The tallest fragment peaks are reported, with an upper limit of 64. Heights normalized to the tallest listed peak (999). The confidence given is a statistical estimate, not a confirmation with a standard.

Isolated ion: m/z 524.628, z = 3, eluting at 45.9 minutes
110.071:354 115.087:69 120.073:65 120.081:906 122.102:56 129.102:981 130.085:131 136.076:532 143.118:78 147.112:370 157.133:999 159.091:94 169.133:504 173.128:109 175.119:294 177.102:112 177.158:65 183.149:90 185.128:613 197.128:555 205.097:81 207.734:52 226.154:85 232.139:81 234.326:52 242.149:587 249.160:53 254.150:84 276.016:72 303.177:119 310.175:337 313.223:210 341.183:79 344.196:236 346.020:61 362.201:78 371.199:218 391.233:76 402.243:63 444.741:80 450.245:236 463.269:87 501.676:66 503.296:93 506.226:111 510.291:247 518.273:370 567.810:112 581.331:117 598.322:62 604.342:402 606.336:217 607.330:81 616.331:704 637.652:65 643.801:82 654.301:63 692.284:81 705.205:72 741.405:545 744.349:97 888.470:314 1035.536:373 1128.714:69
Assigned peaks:
a2: 157.133
F immonium: 120.081
y11^2: 616.331
b2: 185.128
b3: 242.149
int VP: 197.128
y7: 741.405
int VP-CO: 169.133
y6: 604.342
y9: 1035.536
y9^2: 518.273
H immonium: 110.071
y8: 888.470
y1: 175.119
int PVF: 344.196
y7^2: 371.199
y10^2: 567.810
y5: 503.296
int GVP: 254.150
y11-H2O^2: 607.330
y8^2: 444.741
y7-H2O^2: 362.201
y4: 402.243
Best candidate: ALGVPVFFHTTAGVR
Match confidence: 99%
Other contenders: none
Monoisotopic mass: 1570.8620 Da | Bond coverage: 11 of 14 | Protein: GDA1/CD39 (Nucleoside phosphatase) family protein (TGGT1_277720, S7V0B7) | Organism: Toxoplasma gondii | Neutral mass: 1570.862 Da | Order taken from the database: A1-L2, A12-V14

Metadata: The biological material was derived from Toxoplasma gondii GT1. Toxoplasma gondii tachyzoites with the rhoptry kinase RON13 knocked down were compared with parental parasites. RON4 was immunoprecipitated and analysed by mass spectrometry to study the RON complex. The study aims to show how RON13 affects phosphorylation and invasion. The proteins had been digested by trypsin. Instrument | Q Exactive Plus.